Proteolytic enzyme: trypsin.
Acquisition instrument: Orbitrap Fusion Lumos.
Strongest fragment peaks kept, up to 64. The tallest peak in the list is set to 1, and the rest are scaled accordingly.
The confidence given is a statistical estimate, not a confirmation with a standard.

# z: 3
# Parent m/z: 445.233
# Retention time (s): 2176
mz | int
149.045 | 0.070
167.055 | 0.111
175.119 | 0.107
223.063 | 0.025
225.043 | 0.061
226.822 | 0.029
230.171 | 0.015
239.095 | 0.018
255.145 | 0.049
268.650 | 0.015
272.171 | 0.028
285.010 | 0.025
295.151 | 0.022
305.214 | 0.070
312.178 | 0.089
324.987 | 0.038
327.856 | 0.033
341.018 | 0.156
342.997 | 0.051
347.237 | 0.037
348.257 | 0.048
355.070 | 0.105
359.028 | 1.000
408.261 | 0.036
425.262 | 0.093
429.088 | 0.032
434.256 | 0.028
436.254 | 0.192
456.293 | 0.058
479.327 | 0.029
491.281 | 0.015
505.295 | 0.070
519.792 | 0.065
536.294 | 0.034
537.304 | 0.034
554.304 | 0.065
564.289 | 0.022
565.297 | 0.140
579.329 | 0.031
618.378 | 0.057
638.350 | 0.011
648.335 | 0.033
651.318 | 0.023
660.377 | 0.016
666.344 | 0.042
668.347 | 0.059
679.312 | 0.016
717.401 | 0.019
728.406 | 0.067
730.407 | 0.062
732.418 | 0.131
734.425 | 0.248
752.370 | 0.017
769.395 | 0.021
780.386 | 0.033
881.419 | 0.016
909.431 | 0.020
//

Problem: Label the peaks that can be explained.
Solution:
- y1, 175.119
- y2, 312.178
- y3, 425.262
- y4, 554.304
- y5, 668.347
- y6, 769.395
- b1, 436.254
- b2, 565.297
- b3, 666.344
- b4, 780.386
- b5, 909.431
- y2-NH3, 295.151
- y4-H2O, 536.294
- y4-H2O++, 268.650
- y5-NH3, 651.318
- y6-NH3, 752.370
- y7-NH3, 881.419
- b3-H2O, 648.335
- a1, 408.261
- a2, 537.304
- a3, 638.350
- cleaved tag, 305.214

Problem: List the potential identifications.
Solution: (tmtpro)-METNELHR (confidence 99%)

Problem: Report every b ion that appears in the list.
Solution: b1, b2, b3, b4 and b5.

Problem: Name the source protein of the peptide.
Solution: Putative lactoylglutathione lyase (Bd0456, Q6MQL0), residues 1 to 8.